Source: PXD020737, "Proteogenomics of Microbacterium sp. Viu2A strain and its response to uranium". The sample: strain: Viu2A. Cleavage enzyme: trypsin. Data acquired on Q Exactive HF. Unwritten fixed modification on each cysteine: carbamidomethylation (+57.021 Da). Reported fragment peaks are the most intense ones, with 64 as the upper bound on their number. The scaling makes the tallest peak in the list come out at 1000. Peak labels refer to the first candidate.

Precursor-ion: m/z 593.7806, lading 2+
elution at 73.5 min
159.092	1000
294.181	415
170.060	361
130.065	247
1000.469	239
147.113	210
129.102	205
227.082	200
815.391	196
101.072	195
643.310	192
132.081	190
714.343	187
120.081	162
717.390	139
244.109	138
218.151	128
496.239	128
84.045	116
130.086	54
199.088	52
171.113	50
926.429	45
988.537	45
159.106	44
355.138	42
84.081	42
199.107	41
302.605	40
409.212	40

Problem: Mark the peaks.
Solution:
y_1 +K: 147.11
y_2 +F: 294.18
y_3 +D: 409.21
y_4 +S: 496.24
y_5 +F: 643.31
y_6 +A: 714.34
y_7 +T: 815.39
y_9 +GQ: 1000.47
b_2 +WG: 244.11
y_1-H2O: 129.10
y_1-NH3: 130.09
y_8-NH3: 926.43
b_3-NH3: 355.14
Q-NH3 immonium: 84.05
K-NH3 immonium: 84.08
Q immonium: 101.07
F immonium: 120.08
W immonium: 159.09

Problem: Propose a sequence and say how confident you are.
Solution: WGQTAFSDFK (0.99)

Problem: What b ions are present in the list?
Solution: b2.